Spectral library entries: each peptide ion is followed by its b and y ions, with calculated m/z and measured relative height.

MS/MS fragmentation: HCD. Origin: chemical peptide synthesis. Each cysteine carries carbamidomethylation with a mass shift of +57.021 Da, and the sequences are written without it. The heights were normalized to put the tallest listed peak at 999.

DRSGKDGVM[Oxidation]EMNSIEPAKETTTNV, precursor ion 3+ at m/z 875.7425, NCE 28
(232.13; 320) <y2>
(272.14; 80) <b2>
(333.18; 110) <y3>
(480.75; 60) <y9++>
(481.72; 50) <b9++>
(544.28; 120) <b5>
(546.24; 150) <b10++>
(611.76; 290) <b11++>
(659.31; 280) <b6>
(668.78; 390) <b12++>
(712.30; 360) <b13++>
(768.84; 360) <b14++>
(815.40; 210) <b8>
(833.36; 999) <b15++>
(863.45; 70) <y8>
(917.41; 180) <b17++>
(960.50; 959) <y9>
(1089.54; 360) <y10>
(1091.48; 100) <b10>
(1096.50; 110) <b20++>
(1147.03; 120) <b21++>
(1197.55; 100) <b22++>
(1202.63; 140) <y11>
(1289.66; 90) <y12>

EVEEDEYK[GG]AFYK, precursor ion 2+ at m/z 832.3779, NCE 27
(147.11; 280) <y1>
(229.12; 440) <b2>
(310.18; 549) <y2>
(358.16; 210) <b3>
(457.24; 430) <y3>
(467.25; 40) <y6++>
(487.20; 60) <b4>
(528.28; 869) <y4>
(589.28; 70) <y8++>
(602.23; 60) <b5>
(653.80; 130) <y9++>
(718.32; 390) <y10++>
(731.27; 90) <b6>
(767.86; 70) <y11++>
(770.42; 609) <y5>
(894.34; 80) <b7>
(933.48; 759) <y6>
(1062.53; 549) <y7>
(1136.47; 70) <b8>
(1177.55; 999) <y8>
(1207.51; 50) <b9>
(1306.59; 789) <y9>
(1354.58; 50) <b10>
(1435.64; 739) <y10>

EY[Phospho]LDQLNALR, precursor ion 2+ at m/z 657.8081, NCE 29
(175.12; 250) <y1>
(288.20; 220) <y2>
(359.24; 380) <y3>
(373.08; 370) <b2>
(471.77; 10) <y8++>
(473.28; 959) <y4>
(486.16; 90) <b3>
(586.37; 829) <y5>
(593.29; 10) <y9++>
(601.19; 50) <b4>
(714.43; 599) <y6>
(729.25; 50) <b5>
(829.45; 999) <y7>
(842.33; 30) <b6>
(942.54; 639) <y8>
(1185.57; 40) <y9>

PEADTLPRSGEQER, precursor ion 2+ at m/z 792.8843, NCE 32
(175.12; 166) <y1>
(227.10; 55) <b2>
(413.17; 111) <b4>
(432.22; 111) <y3>
(586.80; 999) <y10++>
(679.84; 500) <y12++>
(1153.55; 55) <b11>
(1410.65; 111) <b13>

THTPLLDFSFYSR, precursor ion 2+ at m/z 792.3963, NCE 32
(175.12; 30) <y1>
(239.11; 999) <b2>
(262.15; 10) <y2>
(340.16; 350) <b3>
(572.28; 10) <y4>
(659.31; 20) <y5>
(806.38; 100) <y6>
(921.41; 40) <y7>
(1034.49; 30) <y8>
(1147.58; 10) <y9>
(1244.63; 160) <y10>
(1345.68; 30) <y11>